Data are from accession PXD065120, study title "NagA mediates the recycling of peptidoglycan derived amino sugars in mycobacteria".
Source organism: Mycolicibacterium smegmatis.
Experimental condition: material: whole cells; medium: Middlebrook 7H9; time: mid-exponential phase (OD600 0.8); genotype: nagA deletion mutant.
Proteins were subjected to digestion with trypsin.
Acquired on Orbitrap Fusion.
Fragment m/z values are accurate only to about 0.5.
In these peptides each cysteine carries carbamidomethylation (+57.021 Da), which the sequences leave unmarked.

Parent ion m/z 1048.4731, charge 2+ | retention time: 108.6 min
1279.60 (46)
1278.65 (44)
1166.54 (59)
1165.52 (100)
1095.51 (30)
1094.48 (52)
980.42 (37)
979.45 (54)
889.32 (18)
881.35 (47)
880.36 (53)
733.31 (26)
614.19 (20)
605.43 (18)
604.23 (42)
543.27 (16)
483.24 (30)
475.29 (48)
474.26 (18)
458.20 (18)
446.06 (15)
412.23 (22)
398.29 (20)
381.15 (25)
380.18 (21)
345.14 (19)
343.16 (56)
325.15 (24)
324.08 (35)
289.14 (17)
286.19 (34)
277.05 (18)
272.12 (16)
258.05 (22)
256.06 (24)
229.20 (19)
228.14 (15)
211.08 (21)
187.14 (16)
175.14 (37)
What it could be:
* DGLGMSAGEIADVFEEWNR (near certain, 99%)
Molecular formula: C90H134N24O32S
Monoisotopic mass: 2094.9317 Da
Precursor error: -0.0 ppm
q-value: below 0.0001
Organism: Mycolicibacterium smegmatis
Measured neutral mass: 2094.932 Da
Order taken from the database: D1-L3, S6-E9
Marked peaks:
1165.52: y(9)+
1166.54: y(9)+ iso1
343.16: b(4)+
979.45: y(7)+
880.36: y(6)+
1094.48: y(8)+
475.29: y(3)+
1278.65: y(10)+
604.23: y(4)+
175.14: y(1)+
980.42: y(7)+ iso1
286.19: b(3)+
1095.51: y(8)+ iso1
733.31: y(5)+
258.05: a(3)+
614.19: b(7)-H2O+
474.26: b(5)+
458.20: y(3)-NH3+
289.14: y(2)+
272.12: y(2)-NH3+
543.27: b(6)-H2O+